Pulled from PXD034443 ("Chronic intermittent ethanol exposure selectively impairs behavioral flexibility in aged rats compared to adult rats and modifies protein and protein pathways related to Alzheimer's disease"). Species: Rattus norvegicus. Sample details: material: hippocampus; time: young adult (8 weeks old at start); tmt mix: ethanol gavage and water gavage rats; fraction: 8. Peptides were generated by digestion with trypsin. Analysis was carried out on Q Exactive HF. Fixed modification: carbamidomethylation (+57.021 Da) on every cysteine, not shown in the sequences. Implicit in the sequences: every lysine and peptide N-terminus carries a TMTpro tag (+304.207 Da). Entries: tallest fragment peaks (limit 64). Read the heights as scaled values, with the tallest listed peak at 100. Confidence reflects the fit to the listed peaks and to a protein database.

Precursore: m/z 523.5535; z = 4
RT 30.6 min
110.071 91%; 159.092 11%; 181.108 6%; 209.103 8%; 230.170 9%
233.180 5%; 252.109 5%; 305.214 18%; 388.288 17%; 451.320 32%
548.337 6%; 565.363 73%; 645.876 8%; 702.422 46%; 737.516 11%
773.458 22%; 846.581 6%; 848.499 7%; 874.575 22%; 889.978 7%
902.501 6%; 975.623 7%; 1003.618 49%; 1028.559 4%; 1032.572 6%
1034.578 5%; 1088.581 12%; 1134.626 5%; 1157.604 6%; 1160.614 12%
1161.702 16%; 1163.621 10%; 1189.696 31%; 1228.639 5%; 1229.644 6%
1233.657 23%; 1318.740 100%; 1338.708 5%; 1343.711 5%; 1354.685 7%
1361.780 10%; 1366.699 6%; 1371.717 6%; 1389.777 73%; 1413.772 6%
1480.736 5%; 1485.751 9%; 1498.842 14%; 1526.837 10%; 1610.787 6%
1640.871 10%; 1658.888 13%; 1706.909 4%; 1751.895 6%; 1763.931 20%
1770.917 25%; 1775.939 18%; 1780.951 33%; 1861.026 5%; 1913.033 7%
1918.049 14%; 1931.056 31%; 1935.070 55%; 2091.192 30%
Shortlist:
1) KHEWEAHNK [very strong, 99%]
Modifications: only the fixed ones | Elemental formula: C76[13C]21H150N20[15N]6O24 | Calculated mass: 2090.1843 Da | Precursor mass error: +0.3 ppm | Matched intensity: 64% | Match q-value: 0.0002 | Source protein: Spectrin beta chain (Sptbn1, A6JQC5) | Location: 2206-2214 | Protein's organism: Rattus norvegicus | Measured neutral mass: 2090.185 Da
Marked peaks:
110.071 → imm(H)
159.092 → imm(W)
181.108 → internal AH-CO
209.103 → internal AH
252.109 → internal HN
305.214 → tag ion
451.320 → y(1)+
548.337 → y(2)-NH3+
565.363 → y(2)+
702.422 → y(3)+
737.516 → b(1)+
773.458 → y(4)+
846.581 → a(2)+
874.575 → b(2)+
902.501 → y(5)+
975.623 → a(3)+
1003.618 → b(3)+
1088.581 → y(6)+
1161.702 → a(4)+
1189.696 → b(4)+
1318.740 → b(5)+
1354.685 → y(8)+
1361.780 → a(6)+
1389.777 → b(6)+
1498.842 → a(7)+
1526.837 → b(7)+
1640.871 → b(8)+
2091.192 → precursor+